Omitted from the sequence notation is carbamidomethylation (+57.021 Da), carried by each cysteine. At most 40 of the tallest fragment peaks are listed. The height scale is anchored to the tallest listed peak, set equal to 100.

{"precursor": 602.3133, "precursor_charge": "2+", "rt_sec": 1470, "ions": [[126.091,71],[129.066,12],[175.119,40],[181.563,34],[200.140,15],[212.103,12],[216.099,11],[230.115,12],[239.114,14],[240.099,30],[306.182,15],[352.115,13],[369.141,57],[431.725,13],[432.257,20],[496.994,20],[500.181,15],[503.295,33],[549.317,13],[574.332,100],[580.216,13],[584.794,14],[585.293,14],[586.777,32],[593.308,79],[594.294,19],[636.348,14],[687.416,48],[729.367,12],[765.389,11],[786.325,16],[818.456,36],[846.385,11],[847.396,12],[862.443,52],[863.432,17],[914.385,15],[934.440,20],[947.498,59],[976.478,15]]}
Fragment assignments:
m/z 175.119: y1 +R
m/z 432.257: y3 +SK[Acetyl]
m/z 503.295: y4 +A
m/z 574.332: y5 +A
m/z 687.416: y6 +I
m/z 818.456: y7 +M
m/z 947.498: y8 +E
m/z 239.114: b2-H2O
m/z 240.099: b2-NH3
m/z 369.141: b3-NH3
m/z 500.181: b4-NH3
m/z 593.308: precursor-H2O²⁺
m/z 212.103: internal AAS-H2O
m/z 230.115: internal AAS
m/z 126.091: immonium K(ac)-NH3
Match: QQEMIAASK[Acetyl]R
Estimated confidence: 0.99
PTMs: acetylation on K9; Elemental formula: C49H86N16O17S; Monoisotopic mass: 1202.6078 Da; Mass error: +3.6 ppm; Protein's organism: Saccharomyces cerevisiae; Order taken from the database: S8-K9

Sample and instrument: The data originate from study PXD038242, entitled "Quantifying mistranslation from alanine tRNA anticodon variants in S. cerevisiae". The sample analysed here came from Saccharomyces cerevisiae. Sample conditions: material: cells; medium: medium lacking leucine and uracil. Proteins were digested with trypsin. The mass spectrometer used was Orbitrap Eclipse, with HCD as the fragmentation method.